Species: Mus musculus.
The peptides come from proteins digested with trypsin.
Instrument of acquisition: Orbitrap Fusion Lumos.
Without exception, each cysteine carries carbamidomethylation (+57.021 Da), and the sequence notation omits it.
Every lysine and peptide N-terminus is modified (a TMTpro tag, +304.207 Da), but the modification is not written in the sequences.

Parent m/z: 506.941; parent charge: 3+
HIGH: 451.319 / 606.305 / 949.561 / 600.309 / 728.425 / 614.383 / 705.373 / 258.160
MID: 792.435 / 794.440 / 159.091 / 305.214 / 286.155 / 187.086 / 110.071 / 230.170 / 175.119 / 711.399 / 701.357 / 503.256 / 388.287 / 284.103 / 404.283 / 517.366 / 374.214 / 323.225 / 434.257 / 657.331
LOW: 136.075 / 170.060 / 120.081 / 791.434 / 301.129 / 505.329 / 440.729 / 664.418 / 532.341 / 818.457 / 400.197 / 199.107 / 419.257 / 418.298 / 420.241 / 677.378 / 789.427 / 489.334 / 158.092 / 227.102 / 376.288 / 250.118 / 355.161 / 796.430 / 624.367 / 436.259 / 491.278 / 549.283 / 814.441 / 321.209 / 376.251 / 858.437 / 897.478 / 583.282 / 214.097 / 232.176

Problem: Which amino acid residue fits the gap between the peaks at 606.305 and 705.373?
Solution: The interval measures 99.068 and matches valine (V), residue mass 99.068.

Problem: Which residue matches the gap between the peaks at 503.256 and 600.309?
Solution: For a gap of 97.053, the match is proline (P), with residue mass 97.053.

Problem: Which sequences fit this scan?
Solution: {"EGDVLTPEQAR": "99%"}

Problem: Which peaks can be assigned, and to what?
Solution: 606.305 = b3, 600.309 = y5, 705.373 = b4, 305.214 = cleaved tag, 175.119 = y1, 701.357 = y6, 503.256 = y4, 374.214 = y3, 434.257 = b1, 818.457 = b5, 677.378 = a4, 158.092 = y1-NH3, 355.161 = internal PEQ, 796.430 = y7-H2O, 491.278 = b2, 814.441 = y7, 583.282 = y5-NH3

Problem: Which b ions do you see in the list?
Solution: b1, b2, b3, b4 and b5.

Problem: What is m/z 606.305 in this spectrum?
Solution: The annotation at m/z 606.305 is b3, which stands for the first 3 residues (EGD), charge 1+.

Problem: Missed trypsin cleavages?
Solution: It has none.